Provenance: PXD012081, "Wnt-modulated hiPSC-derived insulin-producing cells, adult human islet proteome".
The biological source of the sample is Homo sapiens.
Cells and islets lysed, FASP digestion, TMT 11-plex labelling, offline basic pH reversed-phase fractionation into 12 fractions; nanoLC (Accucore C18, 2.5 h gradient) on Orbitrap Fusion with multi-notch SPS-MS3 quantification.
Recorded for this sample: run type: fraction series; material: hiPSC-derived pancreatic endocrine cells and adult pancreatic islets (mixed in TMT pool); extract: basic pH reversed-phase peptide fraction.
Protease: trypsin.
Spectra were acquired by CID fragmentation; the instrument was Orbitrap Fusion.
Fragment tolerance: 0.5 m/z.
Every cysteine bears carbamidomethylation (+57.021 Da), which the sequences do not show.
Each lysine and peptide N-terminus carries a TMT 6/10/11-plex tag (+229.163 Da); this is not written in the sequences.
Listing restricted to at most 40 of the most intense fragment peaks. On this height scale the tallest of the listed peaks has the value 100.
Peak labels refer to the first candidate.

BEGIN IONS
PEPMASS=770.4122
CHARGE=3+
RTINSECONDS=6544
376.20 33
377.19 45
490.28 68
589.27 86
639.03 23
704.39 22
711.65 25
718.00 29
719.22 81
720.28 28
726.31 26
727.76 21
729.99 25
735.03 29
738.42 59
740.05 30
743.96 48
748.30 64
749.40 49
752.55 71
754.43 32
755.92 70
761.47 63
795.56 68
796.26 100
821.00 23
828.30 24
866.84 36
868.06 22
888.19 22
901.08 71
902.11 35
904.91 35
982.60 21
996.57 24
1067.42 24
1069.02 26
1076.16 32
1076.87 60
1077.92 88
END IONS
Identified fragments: 752.55 is y11++, 796.26 is y12++, 719.22 is b4, 711.65 is b8++, 866.84 is b11++, 720.28 is b4 M+1
First choice: DMQDSKEETPLFLAAR
Match confidence: fairly high, 90%
Alternative assignments: -
Modified residues: only the fixed ones; Elemental formula: C95[13C]8H167N23[15N]2O32S; Calculated mass: 2308.2139 Da; Bond coverage: 4 of 15; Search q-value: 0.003; Protein's organism: Homo sapiens; Observed mass: 2308.215 Da